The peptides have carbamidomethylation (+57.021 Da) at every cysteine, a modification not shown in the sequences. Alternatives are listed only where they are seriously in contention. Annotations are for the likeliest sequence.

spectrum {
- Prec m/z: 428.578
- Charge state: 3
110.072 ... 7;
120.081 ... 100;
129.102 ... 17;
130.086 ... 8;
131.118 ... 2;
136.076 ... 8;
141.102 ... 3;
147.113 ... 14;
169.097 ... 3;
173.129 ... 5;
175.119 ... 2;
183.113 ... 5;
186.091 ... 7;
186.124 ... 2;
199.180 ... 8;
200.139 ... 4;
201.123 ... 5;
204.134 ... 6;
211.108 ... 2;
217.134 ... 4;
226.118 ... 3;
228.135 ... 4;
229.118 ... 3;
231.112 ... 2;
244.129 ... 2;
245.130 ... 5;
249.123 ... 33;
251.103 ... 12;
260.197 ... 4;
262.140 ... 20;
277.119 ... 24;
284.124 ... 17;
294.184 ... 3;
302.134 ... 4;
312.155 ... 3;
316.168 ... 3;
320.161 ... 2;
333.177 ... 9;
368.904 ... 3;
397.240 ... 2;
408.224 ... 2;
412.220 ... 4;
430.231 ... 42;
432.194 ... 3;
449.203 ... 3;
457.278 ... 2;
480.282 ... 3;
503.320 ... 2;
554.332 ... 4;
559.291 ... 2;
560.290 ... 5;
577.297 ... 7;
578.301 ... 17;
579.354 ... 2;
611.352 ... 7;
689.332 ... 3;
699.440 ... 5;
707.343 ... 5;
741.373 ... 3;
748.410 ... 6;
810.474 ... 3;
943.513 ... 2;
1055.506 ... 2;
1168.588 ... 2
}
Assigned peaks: 147.11 y1 +K | 503.32 y4 +DIK | 699.44 y6 +PV | 943.51 y8 +DE | 228.14 b2 +LN | 129.10 y1-18 | 130.09 y1-17 | 810.47 y7-18 | 211.11 b2-17 | 200.14 a2
Shortlist: {"LNLDEPVDIKK": "75%", "LNLDEPVDLKK": "10%"}
Observed mass: 1282.712 Da

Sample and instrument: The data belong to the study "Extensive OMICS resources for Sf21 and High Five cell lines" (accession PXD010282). Species in the dataset: Spodoptera frugiperda and Trichoplusia ni. For digestion, trypsin was used. Fragment m/z values are singly charged equivalents where a charge could be assigned, and as recorded otherwise.